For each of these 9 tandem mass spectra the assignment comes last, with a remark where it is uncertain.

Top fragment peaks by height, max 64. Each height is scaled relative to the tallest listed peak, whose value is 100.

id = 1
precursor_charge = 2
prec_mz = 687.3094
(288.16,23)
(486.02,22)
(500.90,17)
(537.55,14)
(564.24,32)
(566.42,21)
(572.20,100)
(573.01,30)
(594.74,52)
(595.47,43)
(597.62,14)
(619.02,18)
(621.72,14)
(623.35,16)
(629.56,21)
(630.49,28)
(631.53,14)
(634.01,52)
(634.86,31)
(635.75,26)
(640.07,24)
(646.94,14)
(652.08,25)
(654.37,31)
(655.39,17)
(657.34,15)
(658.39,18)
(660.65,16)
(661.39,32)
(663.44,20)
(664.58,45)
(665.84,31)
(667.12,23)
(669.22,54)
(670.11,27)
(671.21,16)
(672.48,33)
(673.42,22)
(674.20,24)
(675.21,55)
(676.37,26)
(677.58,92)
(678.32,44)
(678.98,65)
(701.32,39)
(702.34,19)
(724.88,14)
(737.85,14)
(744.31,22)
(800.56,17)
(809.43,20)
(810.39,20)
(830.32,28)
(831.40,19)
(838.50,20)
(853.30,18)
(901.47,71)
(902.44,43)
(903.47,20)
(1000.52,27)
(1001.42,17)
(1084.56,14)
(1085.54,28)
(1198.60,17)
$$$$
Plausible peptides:
1) LAGMVAEHC[Carbamidomethyl]NDR picked at isotope +1	0.99
Formula: C54H89N19O19S2
Share of listed intensity explained: 34%
Precursor neutral mass: 1372.604 Da (M+1 peak)
Order not shown by the fragments: C9-D11
What each peak is: [(500.90, "y8^2"), (564.24, "y4"), (566.42, "y9^2"), (594.74, "y10^2"), (630.49, "y11^2"), (654.37, "b7-H2O"), (655.39, "b7-H2O isotope"), (672.48, "b7"), (677.58, "p-H2O^2"), (701.32, "y5"), (702.34, "y5 isotope"), (809.43, "b8"), (830.32, "y6"), (831.40, "y6 isotope"), (901.47, "y7"), (902.44, "y7 isotope"), (1000.52, "y8"), (1001.42, "y8 isotope"), (1198.60, "b11")]

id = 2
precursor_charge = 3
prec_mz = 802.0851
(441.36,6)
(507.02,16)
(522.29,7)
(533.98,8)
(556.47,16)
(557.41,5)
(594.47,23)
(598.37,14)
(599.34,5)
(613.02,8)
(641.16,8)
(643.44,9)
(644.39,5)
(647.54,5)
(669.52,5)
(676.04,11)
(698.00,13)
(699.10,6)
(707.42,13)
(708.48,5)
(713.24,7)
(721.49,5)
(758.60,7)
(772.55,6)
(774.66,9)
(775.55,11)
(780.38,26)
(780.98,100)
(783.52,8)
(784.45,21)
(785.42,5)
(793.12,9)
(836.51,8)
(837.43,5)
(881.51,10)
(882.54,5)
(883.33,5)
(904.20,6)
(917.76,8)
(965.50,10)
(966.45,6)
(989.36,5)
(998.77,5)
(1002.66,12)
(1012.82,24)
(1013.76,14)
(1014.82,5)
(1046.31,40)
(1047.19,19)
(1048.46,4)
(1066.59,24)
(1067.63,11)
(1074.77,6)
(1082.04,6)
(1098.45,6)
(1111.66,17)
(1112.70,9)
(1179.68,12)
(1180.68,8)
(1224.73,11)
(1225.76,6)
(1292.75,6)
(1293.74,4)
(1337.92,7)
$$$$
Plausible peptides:
1) VRDVQPGEMVIITEEGKLM[Oxidation]SR picked at isotope +1	0.99
Formula: C101H175N29O34S2
Share of listed intensity explained: 42%
Precursor neutral mass: 2403.233 Da (M+1 peak)
Order not shown by the fragments: V1-R2, D3-Q5, P6-E8, G16-K17, L18-R21
What each peak is: [(441.36, "b8^2"), (507.02, "b9^2"), (522.29, "y4"), (533.98, "y9^2"), (556.47, "b10^2"), (598.37, "b5"), (599.34, "b5 isotope"), (613.02, "b11^2"), (669.52, "b12^2"), (707.42, "y6"), (708.48, "y6 isotope"), (775.55, "b14-H2O^2"), (784.45, "b14^2"), (836.51, "y7"), (837.43, "y7 isotope"), (881.51, "b8"), (882.54, "b8 isotope"), (965.50, "y8"), (966.45, "y8 isotope"), (1066.59, "y9"), (1067.63, "y9 isotope"), (1074.77, "y19^2"), (1111.66, "b10"), (1112.70, "b10 isotope"), (1179.68, "y10"), (1180.68, "y10 isotope"), (1224.73, "b11"), (1225.76, "b11 isotope"), (1292.75, "y11"), (1293.74, "y11 isotope"), (1337.92, "b12")]

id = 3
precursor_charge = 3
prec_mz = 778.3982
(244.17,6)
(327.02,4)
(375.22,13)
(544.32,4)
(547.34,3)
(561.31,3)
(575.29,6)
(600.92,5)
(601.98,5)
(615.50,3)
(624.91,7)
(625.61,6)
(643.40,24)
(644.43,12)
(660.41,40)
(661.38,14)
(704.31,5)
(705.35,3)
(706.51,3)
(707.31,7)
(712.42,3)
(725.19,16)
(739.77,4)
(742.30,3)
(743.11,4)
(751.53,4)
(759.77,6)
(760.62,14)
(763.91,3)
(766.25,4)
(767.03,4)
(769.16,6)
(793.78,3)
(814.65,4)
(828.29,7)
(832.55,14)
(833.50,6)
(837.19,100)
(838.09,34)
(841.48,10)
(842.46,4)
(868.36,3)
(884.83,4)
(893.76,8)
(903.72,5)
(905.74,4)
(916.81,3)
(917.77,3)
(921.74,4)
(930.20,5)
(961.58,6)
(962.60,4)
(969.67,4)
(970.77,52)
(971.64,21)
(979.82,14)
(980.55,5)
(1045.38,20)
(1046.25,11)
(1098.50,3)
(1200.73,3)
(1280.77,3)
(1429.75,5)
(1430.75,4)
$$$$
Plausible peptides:
1) VGNYLIPVESGEIEGAETVMPK picked at isotope +1	0.90
Formula: C103H166N24O35S
Share of listed intensity explained: 56%
Precursor neutral mass: 2332.173 Da (M+1 peak)
Order not shown by the fragments: V1-L5, P7-I13, G15-A16, T18-V19, P21-K22
What each peak is: [(244.17, "y2"), (375.22, "y3"), (547.34, "b5"), (575.29, "y5"), (643.40, "b6-NH3"), (644.43, "b6-NH3 isotope"), (660.41, "b6"), (661.38, "b6 isotope"), (704.31, "y6"), (832.55, "y8"), (833.50, "y8 isotope"), (837.19, "y16^2"), (893.76, "y17^2"), (961.58, "y9"), (962.60, "y9 isotope"), (970.77, "b19-H2O^2"), (979.82, "b19^2"), (1045.38, "b20^2")]

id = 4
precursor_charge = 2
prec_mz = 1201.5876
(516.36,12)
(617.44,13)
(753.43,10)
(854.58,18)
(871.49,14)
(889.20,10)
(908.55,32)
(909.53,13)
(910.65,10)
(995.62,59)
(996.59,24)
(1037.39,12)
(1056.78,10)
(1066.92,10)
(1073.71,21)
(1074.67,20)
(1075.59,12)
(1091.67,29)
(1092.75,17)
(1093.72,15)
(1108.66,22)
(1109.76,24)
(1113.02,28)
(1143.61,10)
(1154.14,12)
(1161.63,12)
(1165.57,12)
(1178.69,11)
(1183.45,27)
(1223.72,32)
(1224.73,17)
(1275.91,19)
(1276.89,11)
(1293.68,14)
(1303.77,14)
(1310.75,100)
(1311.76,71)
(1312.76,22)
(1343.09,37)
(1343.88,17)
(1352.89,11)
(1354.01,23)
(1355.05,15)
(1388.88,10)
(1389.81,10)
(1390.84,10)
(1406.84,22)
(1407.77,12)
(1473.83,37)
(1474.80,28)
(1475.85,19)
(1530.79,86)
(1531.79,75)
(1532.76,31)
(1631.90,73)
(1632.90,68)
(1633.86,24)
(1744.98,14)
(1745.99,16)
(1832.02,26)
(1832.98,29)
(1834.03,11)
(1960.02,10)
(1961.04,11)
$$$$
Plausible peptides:
1) NTLLQSLTGYSDLSC[Carbamidomethyl]MTGAVAAK picked at isotope +1	0.99
Formula: C101H169N27O36S2
Share of listed intensity explained: 70%
Precursor neutral mass: 2401.161 Da (M+1 peak)
Order not shown by the fragments: N1-L3, C15-M16, G18-K23
What each peak is: [(516.36, "y6"), (617.44, "y7"), (854.58, "b8-NH3"), (871.49, "b8"), (908.55, "y9"), (909.53, "y9 isotope"), (995.62, "y10"), (996.59, "y10 isotope"), (1037.39, "y20^2"), (1073.71, "b10-H2O"), (1091.67, "b10"), (1092.75, "b10 isotope"), (1108.66, "y11"), (1161.63, "b11-NH3"), (1178.69, "b11"), (1223.72, "y12"), (1224.73, "y12 isotope"), (1293.68, "b12 or y13-NH3"), (1310.75, "y13"), (1311.76, "y13 isotope"), (1388.88, "b13-H2O"), (1389.81, "b13-NH3"), (1390.84, "b13-NH3 isotope"), (1406.84, "b13"), (1407.77, "b13 isotope"), (1473.83, "y14"), (1474.80, "y14 isotope"), (1530.79, "y15"), (1531.79, "y15 isotope"), (1631.90, "y16"), (1632.90, "y16 isotope"), (1744.98, "y17"), (1745.99, "y17 isotope"), (1832.02, "y18"), (1832.98, "y18 isotope"), (1960.02, "y19"), (1961.04, "y19 isotope")]

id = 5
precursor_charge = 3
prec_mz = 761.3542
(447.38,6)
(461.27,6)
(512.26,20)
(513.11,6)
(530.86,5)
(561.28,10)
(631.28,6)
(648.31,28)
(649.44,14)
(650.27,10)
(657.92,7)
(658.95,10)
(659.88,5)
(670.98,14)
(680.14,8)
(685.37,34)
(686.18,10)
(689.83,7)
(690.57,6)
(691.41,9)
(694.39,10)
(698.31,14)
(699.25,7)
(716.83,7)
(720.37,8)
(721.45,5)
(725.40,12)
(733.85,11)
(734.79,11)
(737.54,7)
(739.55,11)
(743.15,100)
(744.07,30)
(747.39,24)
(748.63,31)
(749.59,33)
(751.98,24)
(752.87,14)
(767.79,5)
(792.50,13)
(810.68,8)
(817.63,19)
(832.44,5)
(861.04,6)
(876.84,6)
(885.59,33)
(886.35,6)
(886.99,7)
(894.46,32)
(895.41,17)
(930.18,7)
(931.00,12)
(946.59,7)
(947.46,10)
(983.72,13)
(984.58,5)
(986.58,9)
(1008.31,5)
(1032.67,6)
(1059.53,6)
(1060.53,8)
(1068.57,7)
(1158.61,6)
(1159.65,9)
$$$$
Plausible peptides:
1) EGEPVWGSVC[Carbamidomethyl]QSAFVSDEVAK picked at isotope +1	0.90
Formula: C99H149N25O35S
Share of listed intensity explained: 42%
Precursor neutral mass: 2281.041 Da (M+1 peak)
Order not shown by the fragments: E1-E3, P4-V5, G7-S8, C10-S12, D17-K21
What each peak is: [(512.26, "b5"), (513.11, "b5 isotope"), (561.28, "y5"), (631.28, "y6-NH3"), (648.31, "y6"), (649.44, "y6 isotope"), (658.95, "b12^2"), (670.98, "y12^2"), (685.37, "b13-H2O^2"), (694.39, "b13^2"), (698.31, "b6"), (699.25, "b6 isotope"), (720.37, "y13^2"), (747.39, "y7"), (767.79, "b14^2"), (792.50, "y15^2"), (817.63, "b15^2"), (861.04, "b16^2"), (885.59, "y16^2"), (894.46, "y8"), (895.41, "y8 isotope"), (947.46, "y9-H2O"), (983.72, "y18^2")]

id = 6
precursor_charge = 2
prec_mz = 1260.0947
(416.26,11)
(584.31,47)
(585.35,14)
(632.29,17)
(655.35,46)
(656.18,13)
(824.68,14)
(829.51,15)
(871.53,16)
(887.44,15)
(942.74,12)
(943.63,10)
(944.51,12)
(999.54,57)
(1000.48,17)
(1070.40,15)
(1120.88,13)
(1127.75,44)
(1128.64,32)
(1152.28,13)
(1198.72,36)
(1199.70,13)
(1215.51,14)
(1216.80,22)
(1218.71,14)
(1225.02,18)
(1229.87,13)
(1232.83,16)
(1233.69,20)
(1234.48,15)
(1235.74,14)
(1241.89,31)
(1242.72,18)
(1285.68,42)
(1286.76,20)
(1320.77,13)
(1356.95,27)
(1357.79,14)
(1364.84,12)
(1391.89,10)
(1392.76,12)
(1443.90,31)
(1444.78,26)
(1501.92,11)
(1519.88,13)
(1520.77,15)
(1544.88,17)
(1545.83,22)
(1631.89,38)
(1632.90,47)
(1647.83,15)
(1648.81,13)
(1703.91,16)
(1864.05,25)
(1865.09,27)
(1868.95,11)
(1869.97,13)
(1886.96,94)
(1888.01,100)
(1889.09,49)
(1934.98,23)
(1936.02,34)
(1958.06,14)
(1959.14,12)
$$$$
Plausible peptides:
1) SKGGSGSAPSASTSASAGAGASEAPAPSGR picked at isotope +1	0.99
Formula: C99H164N34O43
Share of listed intensity explained: 77%
Precursor neutral mass: 2518.175 Da (M+1 peak)
Order not shown by the fragments: S1-K2, G3-S7, P9-A11, S22-E23, P25-A26, P27-R30
What each peak is: [(416.26, "y4"), (584.31, "y6"), (585.35, "y6 isotope"), (632.29, "b8"), (655.35, "y7"), (656.18, "y7 isotope"), (824.68, "b21^2"), (871.53, "y9"), (887.44, "b11"), (942.74, "y10"), (999.54, "y11"), (1000.48, "y11 isotope"), (1070.40, "y12"), (1127.75, "y13"), (1128.64, "y13 isotope"), (1152.28, "y28^2"), (1198.72, "y14"), (1199.70, "y14 isotope"), (1233.69, "b15"), (1285.68, "y15"), (1286.76, "y15 isotope"), (1320.77, "b16"), (1356.95, "y16"), (1357.79, "y16 isotope"), (1391.89, "b17"), (1443.90, "y17"), (1444.78, "y17 isotope"), (1501.92, "b19-H2O"), (1519.88, "b19"), (1520.77, "b19 isotope"), (1544.88, "y18"), (1631.89, "y19"), (1632.90, "y19 isotope"), (1647.83, "b21"), (1648.81, "b21 isotope"), (1864.05, "b23"), (1865.09, "b23 isotope"), (1868.95, "y22-H2O"), (1869.97, "y22-H2O isotope"), (1886.96, "y22"), (1888.01, "y22 isotope"), (1934.98, "b24"), (1936.02, "b24 isotope"), (1958.06, "y23"), (1959.14, "y23 isotope")]

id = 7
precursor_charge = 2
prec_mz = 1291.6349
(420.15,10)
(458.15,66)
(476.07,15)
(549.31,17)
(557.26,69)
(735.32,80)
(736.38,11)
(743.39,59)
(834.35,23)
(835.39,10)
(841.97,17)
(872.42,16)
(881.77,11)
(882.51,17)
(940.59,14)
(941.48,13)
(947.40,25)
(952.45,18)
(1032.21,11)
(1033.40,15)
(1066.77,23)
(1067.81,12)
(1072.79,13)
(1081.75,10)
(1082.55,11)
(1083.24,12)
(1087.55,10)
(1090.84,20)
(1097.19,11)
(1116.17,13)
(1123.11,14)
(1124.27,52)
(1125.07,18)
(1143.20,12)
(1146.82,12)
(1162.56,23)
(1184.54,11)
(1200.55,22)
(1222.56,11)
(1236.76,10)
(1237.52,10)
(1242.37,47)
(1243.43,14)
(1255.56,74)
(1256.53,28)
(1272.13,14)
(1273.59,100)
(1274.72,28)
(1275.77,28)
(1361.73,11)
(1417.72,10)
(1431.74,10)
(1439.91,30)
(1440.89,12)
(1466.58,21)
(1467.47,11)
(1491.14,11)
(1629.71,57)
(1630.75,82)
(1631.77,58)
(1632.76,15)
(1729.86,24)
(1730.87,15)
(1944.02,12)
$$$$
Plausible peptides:
1) PTEQERAEAATAPSSSSAAAAGPAVVR	0.70
2) another sequence or form	0.30
Precursor neutral mass: 2581.255 Da
What each peak is: [(557.26, "a5"), (882.51, "y10"), (952.45, "y11-NH3"), (1184.54, "b11"), (1255.56, "b12"), (1256.53, "b12 isotope"), (1439.91, "b14"), (1440.89, "b14 isotope")]

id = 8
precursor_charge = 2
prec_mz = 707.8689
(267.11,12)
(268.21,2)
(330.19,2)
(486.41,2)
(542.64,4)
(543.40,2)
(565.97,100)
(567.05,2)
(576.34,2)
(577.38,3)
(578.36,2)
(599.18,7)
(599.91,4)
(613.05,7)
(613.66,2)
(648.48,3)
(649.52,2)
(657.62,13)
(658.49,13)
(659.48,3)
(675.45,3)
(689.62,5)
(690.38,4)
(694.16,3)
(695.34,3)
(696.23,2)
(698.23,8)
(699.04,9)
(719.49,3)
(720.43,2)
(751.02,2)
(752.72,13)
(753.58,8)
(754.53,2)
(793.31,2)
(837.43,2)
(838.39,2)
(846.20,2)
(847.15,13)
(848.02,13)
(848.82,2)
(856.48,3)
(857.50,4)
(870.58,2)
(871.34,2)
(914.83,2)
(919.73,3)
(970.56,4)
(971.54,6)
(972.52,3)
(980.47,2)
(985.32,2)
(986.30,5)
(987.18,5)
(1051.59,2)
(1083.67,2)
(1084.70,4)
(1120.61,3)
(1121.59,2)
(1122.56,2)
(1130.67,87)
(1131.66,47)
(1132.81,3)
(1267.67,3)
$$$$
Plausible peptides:
1) SEIIN[Deamidated]HAASTLEK picked at isotope +1	0.65
2) another sequence or form	0.35
Precursor neutral mass: 1413.723 Da (M+1 peak)
What each peak is: [(577.38, "y5"), (648.48, "y6"), (719.49, "y7"), (720.43, "y7 isotope"), (837.43, "b8"), (856.48, "y8"), (971.54, "y9"), (972.52, "y9 isotope"), (1084.70, "y10"), (1120.61, "b11-H2O"), (1267.67, "b12")]

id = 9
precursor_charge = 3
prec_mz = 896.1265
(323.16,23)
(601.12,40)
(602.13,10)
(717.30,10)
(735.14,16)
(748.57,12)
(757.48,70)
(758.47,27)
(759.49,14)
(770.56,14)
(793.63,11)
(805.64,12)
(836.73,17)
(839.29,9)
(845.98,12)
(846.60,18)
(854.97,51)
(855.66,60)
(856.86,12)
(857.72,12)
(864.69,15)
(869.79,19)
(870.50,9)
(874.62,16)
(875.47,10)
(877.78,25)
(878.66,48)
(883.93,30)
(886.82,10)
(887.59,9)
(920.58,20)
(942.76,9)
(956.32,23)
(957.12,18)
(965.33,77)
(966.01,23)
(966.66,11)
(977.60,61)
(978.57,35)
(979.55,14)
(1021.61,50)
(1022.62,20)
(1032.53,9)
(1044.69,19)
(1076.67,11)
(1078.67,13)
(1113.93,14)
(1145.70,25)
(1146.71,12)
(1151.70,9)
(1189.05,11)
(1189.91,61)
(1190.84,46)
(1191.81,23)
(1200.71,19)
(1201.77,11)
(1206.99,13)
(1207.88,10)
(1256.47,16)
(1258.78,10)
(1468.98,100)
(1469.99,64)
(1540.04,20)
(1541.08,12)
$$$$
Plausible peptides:
1) TLRPDVDTGLAGADLNVGYPEAWVR picked at isotope +1	0.80
2) TLRPDVDTGLAGADLN[Deamidated]VGYPEAWVR	0.10
The extra dalton could be deamidation or an isotope peak.
Precursor neutral mass: 2685.358 Da (M+1 peak)
What each peak is, taking the likeliest candidate: [(748.57, "b15^2"), (757.48, "y6"), (758.47, "y6 isotope"), (805.64, "b16^2"), (854.97, "b17^2"), (874.62, "b18-H2O^2"), (883.93, "b18^2"), (920.58, "y7"), (956.32, "b19-H2O^2"), (965.33, "b19^2"), (977.60, "y8"), (978.57, "y8 isotope"), (1076.67, "y9"), (1113.93, "b22^2"), (1206.99, "b23^2"), (1256.47, "b24^2")]

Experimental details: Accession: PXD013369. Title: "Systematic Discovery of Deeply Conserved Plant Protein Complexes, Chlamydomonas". The analysed material came from Chlamydomonas reinhardtii. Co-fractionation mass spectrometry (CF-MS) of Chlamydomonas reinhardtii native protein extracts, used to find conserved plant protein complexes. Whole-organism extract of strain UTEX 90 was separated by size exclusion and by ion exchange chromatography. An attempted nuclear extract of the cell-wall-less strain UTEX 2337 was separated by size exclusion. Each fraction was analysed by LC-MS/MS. Protease used: trypsin. MS2 resolution: low (0.5 m/z tolerance).